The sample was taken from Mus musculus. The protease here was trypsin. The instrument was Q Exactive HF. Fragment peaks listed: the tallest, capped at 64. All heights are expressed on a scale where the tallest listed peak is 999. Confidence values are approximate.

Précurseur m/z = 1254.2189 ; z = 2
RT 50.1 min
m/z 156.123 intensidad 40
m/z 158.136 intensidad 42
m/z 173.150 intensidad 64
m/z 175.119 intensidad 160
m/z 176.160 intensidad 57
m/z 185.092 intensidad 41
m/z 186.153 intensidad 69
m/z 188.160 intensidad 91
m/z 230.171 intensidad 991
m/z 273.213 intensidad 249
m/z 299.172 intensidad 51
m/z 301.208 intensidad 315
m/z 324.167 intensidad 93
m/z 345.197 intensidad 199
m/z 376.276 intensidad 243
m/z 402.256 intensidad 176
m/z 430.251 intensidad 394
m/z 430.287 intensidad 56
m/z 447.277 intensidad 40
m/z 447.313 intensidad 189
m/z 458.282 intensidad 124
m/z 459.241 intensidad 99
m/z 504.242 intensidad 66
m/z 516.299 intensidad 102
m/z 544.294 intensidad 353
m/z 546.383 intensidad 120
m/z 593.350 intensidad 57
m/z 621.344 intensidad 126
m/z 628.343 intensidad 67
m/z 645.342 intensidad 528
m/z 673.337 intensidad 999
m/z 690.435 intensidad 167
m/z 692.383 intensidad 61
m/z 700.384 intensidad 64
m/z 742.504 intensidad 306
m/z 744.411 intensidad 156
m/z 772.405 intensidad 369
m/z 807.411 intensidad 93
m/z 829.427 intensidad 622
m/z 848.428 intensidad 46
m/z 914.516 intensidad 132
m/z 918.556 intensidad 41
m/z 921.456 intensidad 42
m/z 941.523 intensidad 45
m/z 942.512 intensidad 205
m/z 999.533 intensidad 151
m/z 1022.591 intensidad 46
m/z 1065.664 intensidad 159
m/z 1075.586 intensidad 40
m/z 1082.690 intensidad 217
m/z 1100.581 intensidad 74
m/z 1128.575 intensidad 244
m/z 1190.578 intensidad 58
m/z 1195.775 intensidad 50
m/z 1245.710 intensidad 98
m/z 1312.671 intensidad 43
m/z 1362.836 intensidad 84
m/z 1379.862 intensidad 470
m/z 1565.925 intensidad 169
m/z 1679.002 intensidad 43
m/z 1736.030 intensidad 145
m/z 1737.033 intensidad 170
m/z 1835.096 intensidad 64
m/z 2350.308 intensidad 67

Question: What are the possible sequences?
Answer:
1. [TMT6plex]-AENEVGIGEPSLPSRPVVAK[TMT6plex] 0.99

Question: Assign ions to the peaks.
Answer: b_4 673.337; tag ion 230.171; b_6 829.427; a_4 645.342; y_11 1379.862; b_2 430.251; b_5 772.405; b_3 544.294; b_1 301.208; y_5 742.504; a_1 273.213; b_9 1128.575; y_1 376.276; y_8 1082.690; b_7 942.512; y_2 447.313; a_2 402.256; y_15 iso1 1737.033; y_13 1565.925; y_11(2+) 690.435; y_8-NH3 1065.664; a_5 744.411; b_8 999.533; y_15 1736.030; a_7 914.516; y_3 546.383; a_3 516.299; p-NH3(2+) 1245.710; y_11-NH3 1362.836; a_9 1100.581; y_16 1835.096; y_2-NH3 430.287; y_9 1195.775; b_11 1312.671; y_14 1679.002; PS internal 185.092

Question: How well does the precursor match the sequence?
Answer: The error is +2.9 ppm, given a calculated m/z of 1254.2153.

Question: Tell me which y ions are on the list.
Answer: y1, y2, y3, y5, y8, y9, y11, y13, y14, y15 and y16.

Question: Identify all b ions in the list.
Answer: b1, b2, b3, b4, b5, b6, b7, b8, b9 and b11.